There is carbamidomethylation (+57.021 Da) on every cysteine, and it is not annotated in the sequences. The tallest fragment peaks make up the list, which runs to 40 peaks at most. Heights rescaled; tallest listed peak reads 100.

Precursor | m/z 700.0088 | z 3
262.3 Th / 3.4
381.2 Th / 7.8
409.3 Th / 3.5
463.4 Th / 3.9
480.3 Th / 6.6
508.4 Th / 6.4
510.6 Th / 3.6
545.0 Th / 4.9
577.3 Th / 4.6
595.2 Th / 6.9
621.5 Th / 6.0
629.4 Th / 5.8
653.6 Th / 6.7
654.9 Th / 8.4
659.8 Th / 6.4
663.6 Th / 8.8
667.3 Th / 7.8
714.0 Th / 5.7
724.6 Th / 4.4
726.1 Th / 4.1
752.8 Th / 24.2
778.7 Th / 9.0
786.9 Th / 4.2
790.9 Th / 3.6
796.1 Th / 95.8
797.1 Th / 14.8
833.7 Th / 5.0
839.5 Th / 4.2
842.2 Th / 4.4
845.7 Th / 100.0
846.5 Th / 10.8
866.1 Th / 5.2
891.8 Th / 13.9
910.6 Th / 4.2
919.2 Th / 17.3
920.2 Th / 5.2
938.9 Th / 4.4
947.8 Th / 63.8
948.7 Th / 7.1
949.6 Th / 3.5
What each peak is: 910.6 (y8) | 621.5 (y11++) | 752.8 (y13++) | 796.1 (y14++) | 845.7 (y15++) | 919.2 (y16++) | 947.8 (y17++) | 262.3 (b3) | 409.3 (b4) | 508.4 (b5) | 577.3 (b6-H2O)
Best match: GFGFVSFDSEDSVDLVLHK [very high]
Modified residues: none
Formula: C96H140N22O31
Calculated mass: 2097.0055 Da
Explained intensity: 64%
Observed mass: 2097.005 Da
Stretches of unproven order: G1-F2, F7-D8, S9-D11, S12-K19

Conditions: Origin (species): Arabidopsis thaliana. The sample was digested using trypsin. Data acquired on LTQ Orbitrap Velos. Low-resolution MS/MS; allow 0.5 m/z on fragment masses.